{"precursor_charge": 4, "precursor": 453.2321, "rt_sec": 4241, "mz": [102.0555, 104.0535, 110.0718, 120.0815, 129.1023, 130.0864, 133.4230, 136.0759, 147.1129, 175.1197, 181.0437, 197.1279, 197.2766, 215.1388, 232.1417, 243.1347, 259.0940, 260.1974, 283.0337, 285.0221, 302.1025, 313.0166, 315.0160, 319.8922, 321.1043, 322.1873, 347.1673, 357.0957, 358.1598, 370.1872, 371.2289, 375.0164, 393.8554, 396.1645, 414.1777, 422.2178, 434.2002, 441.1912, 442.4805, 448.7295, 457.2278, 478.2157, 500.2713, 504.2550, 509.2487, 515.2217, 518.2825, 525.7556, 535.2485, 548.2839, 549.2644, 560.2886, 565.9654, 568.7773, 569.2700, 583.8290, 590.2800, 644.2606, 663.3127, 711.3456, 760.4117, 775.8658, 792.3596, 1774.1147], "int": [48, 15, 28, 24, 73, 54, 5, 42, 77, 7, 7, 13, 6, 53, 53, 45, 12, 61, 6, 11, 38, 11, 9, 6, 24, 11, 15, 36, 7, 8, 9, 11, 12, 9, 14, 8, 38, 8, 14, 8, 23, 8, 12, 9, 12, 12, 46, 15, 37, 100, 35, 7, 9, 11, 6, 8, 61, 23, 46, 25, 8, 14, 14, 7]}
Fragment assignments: 147.1129 = y(1) +K, 260.1974 = y(2) +L, 518.2825 = y(4) +EE, 760.4117 = y(6) +EI, 583.8290 = y(9) 2+ +IRH, 565.9654 = y(13) 3+, 515.2217 = b(4), 644.2606 = b(5) +E, 457.2278 = b(7) 2+ +IR, 525.7556 = b(8) 2+ +H, 590.2800 = b(9) 2+ +E, 393.8554 = b(9) 3+, 711.3456 = b(11) 2+ +IE, 775.8658 = b(12) 2+ +E, 129.1023 = y(1)-H2O, 130.0864 = y(1)-NH3, 371.2289 = y(3)-H2O, 500.2713 = y(4)-H2O, 448.7295 = prec-H2O 4+, 358.1598 = int. DEI, 102.0555 = immonium E, 110.0718 = immonium H
Proposed peptide: [Carbamyl]-AERDEIRHEIEELK (moderate, 80%); anything else (very weak, 20%)
Measured neutral mass: 1808.899 Da

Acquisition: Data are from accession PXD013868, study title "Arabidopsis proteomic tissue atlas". Origin (species): Arabidopsis thaliana. The proteins had been digested by trypsin. Instrument: Q Exactive HF; fragmentation: HCD.